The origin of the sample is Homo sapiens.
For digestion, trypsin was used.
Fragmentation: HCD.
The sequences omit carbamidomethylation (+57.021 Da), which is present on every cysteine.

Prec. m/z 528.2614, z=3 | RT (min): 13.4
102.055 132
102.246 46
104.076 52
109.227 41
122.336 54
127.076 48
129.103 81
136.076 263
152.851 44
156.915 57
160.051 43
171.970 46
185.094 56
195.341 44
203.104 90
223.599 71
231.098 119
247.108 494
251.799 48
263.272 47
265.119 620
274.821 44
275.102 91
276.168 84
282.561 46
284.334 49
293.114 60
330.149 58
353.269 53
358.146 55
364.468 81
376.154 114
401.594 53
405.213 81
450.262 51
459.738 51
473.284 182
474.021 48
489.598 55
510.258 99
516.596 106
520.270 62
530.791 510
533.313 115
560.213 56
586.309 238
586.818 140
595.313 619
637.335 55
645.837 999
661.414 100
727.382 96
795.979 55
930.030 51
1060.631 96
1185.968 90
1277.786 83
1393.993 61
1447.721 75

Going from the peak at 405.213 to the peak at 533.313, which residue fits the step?
Between the peaks lies a gap of 128.100, matching lysine (K), for which the residue mass is 128.095.

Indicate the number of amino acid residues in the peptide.
13 residues in total.

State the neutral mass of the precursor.
Neutral mass: 1581.762 Da; formula: (m/z − 1.00728) × 3.

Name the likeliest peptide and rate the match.
1. EYTEDGQVKKETR | 99%

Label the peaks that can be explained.
a1 (102.055) | Imm-Y (136.076) | internal TE-CO (203.104) | internal TE (231.098) | a2 (265.119) | b2-H2O (275.102) | y2 (276.168) | b2 (293.114) | b3-H2O (376.154) | y3 (405.213) | y8(2+) (473.284) | y9(2+) (530.791) | y4 (533.313) | y10-H2O(2+) (586.309) | y10(2+) (595.313) | y11-NH3(2+) (637.335) | y11(2+) (645.837) | y12(2+) (727.382)